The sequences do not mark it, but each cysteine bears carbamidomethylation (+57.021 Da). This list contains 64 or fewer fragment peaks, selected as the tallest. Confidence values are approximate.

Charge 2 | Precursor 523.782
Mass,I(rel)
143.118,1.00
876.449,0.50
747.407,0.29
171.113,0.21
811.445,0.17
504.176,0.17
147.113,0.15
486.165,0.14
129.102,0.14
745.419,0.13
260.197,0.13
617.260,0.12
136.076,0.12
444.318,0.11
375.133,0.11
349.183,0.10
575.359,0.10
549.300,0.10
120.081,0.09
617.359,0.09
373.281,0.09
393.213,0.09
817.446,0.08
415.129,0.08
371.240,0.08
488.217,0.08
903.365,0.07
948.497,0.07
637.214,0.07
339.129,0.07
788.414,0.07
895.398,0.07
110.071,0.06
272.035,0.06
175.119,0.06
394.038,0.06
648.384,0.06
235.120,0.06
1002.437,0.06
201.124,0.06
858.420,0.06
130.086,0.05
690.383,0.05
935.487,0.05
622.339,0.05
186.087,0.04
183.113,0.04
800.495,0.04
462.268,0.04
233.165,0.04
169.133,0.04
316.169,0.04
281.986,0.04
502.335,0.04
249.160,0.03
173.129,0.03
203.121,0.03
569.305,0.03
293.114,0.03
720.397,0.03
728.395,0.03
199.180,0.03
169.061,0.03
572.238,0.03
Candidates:
* GIEGDMAILK, 0.99
Calculated monoisotopic mass: 1045.5478 Da; Cleavages seen: 8 of 9; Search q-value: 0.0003; Measured neutral mass: 1045.549 Da
Fragment annotation:
m/z 147.113: y1
m/z 260.197: y2
m/z 373.281: y3
m/z 444.318: y4
m/z 575.359: y5
m/z 690.383: y6
m/z 747.407: y7
m/z 876.449: y8
m/z 171.113: b2
m/z 129.102: y1-H2O
m/z 130.086: y1-NH3
m/z 143.118: a2
m/z 316.169: internal-MAI
m/z 375.133: internal-GDMA

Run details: Proteins were digested with trypsin. MS/MS acquired on Orbitrap Exploris 480.